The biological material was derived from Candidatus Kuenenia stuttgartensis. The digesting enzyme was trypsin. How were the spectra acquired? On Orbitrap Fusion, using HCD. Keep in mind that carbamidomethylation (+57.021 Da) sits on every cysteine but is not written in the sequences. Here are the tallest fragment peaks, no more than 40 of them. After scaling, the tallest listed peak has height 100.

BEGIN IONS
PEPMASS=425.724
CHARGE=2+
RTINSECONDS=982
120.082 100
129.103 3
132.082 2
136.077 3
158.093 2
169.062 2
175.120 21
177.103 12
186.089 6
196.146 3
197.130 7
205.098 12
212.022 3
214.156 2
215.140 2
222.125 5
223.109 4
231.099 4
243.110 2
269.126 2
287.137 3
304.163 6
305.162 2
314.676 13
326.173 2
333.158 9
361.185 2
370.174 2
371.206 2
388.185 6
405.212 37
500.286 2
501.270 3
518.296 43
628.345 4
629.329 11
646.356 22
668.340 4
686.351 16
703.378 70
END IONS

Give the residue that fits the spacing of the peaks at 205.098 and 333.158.
The match is glutamine (Q): gap 128.060, residue mass 128.059.

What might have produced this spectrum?
FGQITER
ID confidence: confident

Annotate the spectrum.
[(175.120, "y1"), (304.163, "y2"), (405.212, "y3"), (518.296, "y4"), (646.356, "y5"), (703.378, "y6"), (205.098, "b2"), (333.158, "b3"), (158.093, "y1-NH3"), (287.137, "y2-NH3"), (388.185, "y3-NH3"), (500.286, "y4-H2O"), (501.270, "y4-NH3"), (628.345, "y5-H2O"), (629.329, "y5-NH3"), (314.676, "y5-H2O++"), (686.351, "y6-NH3"), (177.103, "a2"), (305.162, "a3"), (186.089, "internal GQ"), (197.130, "internal IT-H2O"), (215.140, "internal IT"), (231.099, "internal TE"), (120.082, "immonium F")]